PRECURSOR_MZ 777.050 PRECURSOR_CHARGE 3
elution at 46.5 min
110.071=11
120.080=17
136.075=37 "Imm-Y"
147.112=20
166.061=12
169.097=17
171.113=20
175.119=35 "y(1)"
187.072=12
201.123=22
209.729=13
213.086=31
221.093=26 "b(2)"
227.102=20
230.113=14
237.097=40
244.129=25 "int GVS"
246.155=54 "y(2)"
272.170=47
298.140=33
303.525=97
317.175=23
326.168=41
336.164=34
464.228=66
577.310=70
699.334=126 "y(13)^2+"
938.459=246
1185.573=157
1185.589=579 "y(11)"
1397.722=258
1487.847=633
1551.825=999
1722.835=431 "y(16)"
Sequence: YGVSSLPDLPDPNKEAEEAAAR
Confidence: 90%
PTMs: none
Chemical formula: C100H157N27O37
Cleavages seen: 6 of 21
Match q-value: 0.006
Residues whose order the peaks leave open: Y1-G2, V3-L6, P7-L9, P10-D11, P12-A20

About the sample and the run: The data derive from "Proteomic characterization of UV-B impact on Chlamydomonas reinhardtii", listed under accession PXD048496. Sample: Chlamydomonas reinhardtii. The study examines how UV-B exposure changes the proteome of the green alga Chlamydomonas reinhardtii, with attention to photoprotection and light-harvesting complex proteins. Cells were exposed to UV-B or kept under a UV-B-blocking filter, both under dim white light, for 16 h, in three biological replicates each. Conditions of this sample: material: cells, membrane-enriched pellet; treatment: control (UV-B blocked); time: 16 h; medium: High Salt Medium. Proteins were proteolysed with trypsin. Instrument for these spectra: Q Exactive HF.